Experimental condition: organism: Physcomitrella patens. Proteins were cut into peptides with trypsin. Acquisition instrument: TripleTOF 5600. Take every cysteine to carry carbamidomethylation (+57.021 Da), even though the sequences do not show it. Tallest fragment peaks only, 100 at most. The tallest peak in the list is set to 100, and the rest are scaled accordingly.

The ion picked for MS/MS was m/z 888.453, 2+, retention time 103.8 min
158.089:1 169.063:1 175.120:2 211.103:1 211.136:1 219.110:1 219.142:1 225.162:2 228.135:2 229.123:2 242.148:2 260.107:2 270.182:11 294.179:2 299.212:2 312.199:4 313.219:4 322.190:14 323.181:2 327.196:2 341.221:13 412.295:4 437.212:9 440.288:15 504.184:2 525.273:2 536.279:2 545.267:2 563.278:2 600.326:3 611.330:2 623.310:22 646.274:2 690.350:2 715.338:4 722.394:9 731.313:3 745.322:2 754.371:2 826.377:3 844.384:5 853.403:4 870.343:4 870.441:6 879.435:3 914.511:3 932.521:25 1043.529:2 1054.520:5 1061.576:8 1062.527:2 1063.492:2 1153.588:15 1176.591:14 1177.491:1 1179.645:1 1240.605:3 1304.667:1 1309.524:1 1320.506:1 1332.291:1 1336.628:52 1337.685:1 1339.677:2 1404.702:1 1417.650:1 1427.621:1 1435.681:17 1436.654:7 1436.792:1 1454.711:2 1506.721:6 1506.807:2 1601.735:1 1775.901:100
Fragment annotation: {"y1": 175.12, "y2": 322.19, "y3": 437.21, "y4": 536.28, "y5": 623.31, "y6": 722.39, "y8": 932.52, "y9": 1061.58, "y10": 1176.59, "y11": 1336.63, "y12": 1435.68, "y13": 1506.72, "b3": 270.18, "b4": 341.22, "b5": 440.29, "b6": 600.33, "b7": 715.34, "b8": 844.38, "b10": 1054.52, "b11": 1153.59, "b12": 1240.61, "b13": 1339.68, "b14": 1454.71, "y8-H2O": 914.51, "y12-H2O": 1417.65, "b8-H2O": 826.38, "precursor-H2O++": 879.44, "precursor": 1775.90, "internal-VC": 260.11}
Assignment: GVLAVCDEPLVSVDFR, 99%
Modifications: only the fixed ones | Formula: C78H126N20O25S | Calculated mass: 1774.8924 Da | Intensity explained: 81% | Bonds covered: 12 of 15 | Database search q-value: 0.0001 | Observed mass: 1774.891 Da | Order taken from the database: G1-L3, P9-L10